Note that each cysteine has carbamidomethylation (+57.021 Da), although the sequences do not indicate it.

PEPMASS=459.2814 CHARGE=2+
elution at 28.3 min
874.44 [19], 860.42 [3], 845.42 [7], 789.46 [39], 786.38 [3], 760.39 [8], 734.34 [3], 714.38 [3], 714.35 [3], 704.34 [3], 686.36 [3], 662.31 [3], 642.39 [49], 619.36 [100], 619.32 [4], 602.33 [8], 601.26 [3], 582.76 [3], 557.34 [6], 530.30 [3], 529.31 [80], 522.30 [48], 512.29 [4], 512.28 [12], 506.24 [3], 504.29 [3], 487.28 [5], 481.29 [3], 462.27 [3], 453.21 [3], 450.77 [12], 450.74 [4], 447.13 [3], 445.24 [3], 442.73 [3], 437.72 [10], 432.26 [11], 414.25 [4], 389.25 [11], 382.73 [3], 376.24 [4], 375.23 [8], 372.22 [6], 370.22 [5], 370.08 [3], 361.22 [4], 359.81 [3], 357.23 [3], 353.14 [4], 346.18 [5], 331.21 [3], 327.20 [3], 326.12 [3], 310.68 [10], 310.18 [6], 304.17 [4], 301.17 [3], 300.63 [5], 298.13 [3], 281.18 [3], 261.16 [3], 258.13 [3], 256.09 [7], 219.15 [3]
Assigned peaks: y5 = 529.31, y6 = 642.39, y7 = 789.46, p-17^2 = 450.77, y5-17 = 512.28, b3 = 389.25, y4 = 432.26, b7^2 = 372.22, y4-18 = 414.25, FLPS internal = 445.24
ID: KFLPSIGR
Match probability: 0.98
Elemental formula: C43H72N12O10
Calculated monoisotopic mass: 916.5494 Da
Precursor mass error: -1.3 ppm
Bond coverage: 5 of 7
Protein match: propionyl-CoA carboxylase (CCNA_02261, A0A0H3CA85)
Position in protein: 347-354
Species: Caulobacter vibrioides
Order not fixed by the main ion series: S5-G7

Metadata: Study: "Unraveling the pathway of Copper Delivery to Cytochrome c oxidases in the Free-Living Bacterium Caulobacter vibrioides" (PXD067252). The sample was obtained from Caulobacter vibrioides NA1000. Experimental condition: strain: NA1000; material: whole cells. Cleavage enzyme: trypsin. Acquisition was done on timsTOF Pro.